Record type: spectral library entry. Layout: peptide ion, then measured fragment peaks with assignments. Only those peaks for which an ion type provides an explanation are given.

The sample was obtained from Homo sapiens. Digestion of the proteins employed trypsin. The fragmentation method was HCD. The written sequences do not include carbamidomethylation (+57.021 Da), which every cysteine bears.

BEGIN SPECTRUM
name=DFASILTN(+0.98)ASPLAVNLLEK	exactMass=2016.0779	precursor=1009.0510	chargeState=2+
#peak_mz	I	label
120.081	8.5	immonium F
147.113	4.9	y1
159.077	5.0	int. AS
173.129	4.6	int. SI-28
201.124	8.1	int. SI
235.108	25.8	a2
254.151	6.4	int. ASI-18
258.146	5.6	y2-18
263.103	46.1	b2
272.162	4.0	int. ASI
276.157	8.8	y2
282.182	3.9	int. PLA
306.146	4.0	a3
334.141	34.8	b3
389.241	11.4	y3
403.163	100.0	b4-18
421.173	36.9	b4
502.326	7.9	y4
506.263	7.6	a5
516.247	68.3	b5-18
534.258	19.9	b5
608.382	5.3	int. PLAVNL
616.369	35.8	y5
629.332	12.0	b6-18
647.342	13.0	b6
685.883	5.0	y13^2
715.438	20.0	y6
730.379	8.6	b7-18
748.390	7.4	b7
786.475	17.2	y7
916.445	5.1	b9-18
996.612	54.5	y9
1083.644	59.2	y10
1154.682	19.2	y11
1269.711	56.7	y12
1352.750	7.3	y13-18
1370.759	73.1	y13
1465.830	6.0	y14-18
1483.841	41.0	y14
1484.846	42.2	y14 M+1
1596.930	4.9	y15
1597.930	5.5	y15 M+1
END SPECTRUM
Conf.: high, 99%